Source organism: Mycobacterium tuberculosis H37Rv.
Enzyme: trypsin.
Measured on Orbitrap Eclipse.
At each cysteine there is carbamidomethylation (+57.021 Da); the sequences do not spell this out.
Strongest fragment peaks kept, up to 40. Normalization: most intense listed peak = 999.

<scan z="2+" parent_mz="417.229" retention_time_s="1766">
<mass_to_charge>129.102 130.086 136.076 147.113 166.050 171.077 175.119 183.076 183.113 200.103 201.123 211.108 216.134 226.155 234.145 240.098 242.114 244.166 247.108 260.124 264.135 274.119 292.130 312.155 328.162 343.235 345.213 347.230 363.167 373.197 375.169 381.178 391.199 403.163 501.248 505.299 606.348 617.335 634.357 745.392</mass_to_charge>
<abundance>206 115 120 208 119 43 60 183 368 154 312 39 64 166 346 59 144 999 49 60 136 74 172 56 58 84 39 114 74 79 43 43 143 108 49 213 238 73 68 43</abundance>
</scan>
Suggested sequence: AQQYVPK
P(correct): 0.99
Molecular formula: C38H60N10O11; Calculated monoisotopic mass: 832.4443 Da; Backbone bonds with an ion: 5 of 6; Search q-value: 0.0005; Protein match: Polyketide synthase Pks13 (pks13, I6X8D2)
Peak annotations: {"y1-H2O": 129.102, "y1-NH3": 130.086, "imm. Y": 136.076, "y1": 147.113, "b2-NH3": 183.076, "b2": 200.103, "y2-H2O": 226.155, "y2": 244.166, "b3": 328.162, "y3": 343.235, "y6-NH3++": 373.197, "internal QYV": 391.199, "y5-NH3": 617.335, "y5": 634.357, "y6-NH3": 745.392}